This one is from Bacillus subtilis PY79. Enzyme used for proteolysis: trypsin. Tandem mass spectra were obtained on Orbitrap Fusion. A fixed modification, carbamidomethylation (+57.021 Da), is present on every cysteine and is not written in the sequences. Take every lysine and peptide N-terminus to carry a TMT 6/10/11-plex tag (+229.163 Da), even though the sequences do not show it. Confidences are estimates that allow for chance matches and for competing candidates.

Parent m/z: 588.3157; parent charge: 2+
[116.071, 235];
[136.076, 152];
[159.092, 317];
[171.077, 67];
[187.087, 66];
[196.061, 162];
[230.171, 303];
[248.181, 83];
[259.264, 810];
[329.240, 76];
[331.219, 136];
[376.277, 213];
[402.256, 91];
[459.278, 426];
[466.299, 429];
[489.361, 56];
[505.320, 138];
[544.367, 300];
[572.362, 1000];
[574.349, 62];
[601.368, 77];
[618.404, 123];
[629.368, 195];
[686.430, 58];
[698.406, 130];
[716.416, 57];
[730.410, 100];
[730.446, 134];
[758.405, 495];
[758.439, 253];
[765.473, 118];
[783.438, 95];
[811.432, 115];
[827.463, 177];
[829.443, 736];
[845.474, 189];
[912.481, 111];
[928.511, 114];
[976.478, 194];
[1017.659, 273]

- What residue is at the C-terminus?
  P = proline.

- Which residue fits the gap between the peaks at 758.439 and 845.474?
  For a gap of 87.035, the match is serine (S), with residue mass 87.032.

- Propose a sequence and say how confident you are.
  1. TAGLWSTNP (confidence 0.99)

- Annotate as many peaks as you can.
  y(1) = 116.071 | b(1) = 331.219 | b(2) = 402.256 | b(3) = 459.278 | b(4) = 572.362 | b(5) = 758.439 | b(6) = 845.474 | b(6)-H2O = 827.463 | b(7)-H2O = 928.511 | a(4) = 544.367 | a(5) = 730.446 | W immonium = 159.092 | tag ion = 230.171

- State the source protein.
  Uncharacterized oxidoreductase YoxD (yoxD, P14802), residues 230 to 238.

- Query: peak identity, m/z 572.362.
  mz=572.362; ion=b(4); description=the first 4 residues (TAGL), charge 1+